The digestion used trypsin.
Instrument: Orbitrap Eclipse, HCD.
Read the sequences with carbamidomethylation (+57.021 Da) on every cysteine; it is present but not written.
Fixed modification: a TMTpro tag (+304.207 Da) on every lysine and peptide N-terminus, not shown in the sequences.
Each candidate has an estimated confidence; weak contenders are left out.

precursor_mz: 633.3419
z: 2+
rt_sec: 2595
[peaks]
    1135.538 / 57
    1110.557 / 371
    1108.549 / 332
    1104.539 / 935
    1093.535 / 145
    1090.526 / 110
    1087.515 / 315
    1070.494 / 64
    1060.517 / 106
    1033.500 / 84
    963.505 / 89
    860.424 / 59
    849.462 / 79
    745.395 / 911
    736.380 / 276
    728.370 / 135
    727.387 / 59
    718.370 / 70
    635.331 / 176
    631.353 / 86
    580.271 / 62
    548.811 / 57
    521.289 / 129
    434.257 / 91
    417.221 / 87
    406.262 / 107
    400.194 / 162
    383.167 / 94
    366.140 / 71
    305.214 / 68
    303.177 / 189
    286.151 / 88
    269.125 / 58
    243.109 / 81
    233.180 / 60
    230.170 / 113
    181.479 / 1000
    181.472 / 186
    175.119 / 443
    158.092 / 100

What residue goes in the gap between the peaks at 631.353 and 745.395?
The gap equals 114.042 and corresponds to asparagine (N), which has a residue mass of 114.043.

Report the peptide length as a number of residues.
Its length is 8 residues.

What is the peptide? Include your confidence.
TDNTLNQR - 99%

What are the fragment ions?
{"y1-NH3": 158.092, "y1": 175.119, "internal-NQ": 243.109, "y2-NH3": 286.151, "y2": 303.177, "cleaved tag": 305.214, "y3-NH3": 400.194, "b1": 406.262, "y3": 417.221, "b2": 521.289, "y5": 631.353, "b3": 635.331, "b4-H2O": 718.370, "y6-H2O": 727.387, "y6-NH3": 728.370, "b4": 736.380, "y6": 745.395, "b5": 849.462, "y7": 860.424, "b6": 963.505}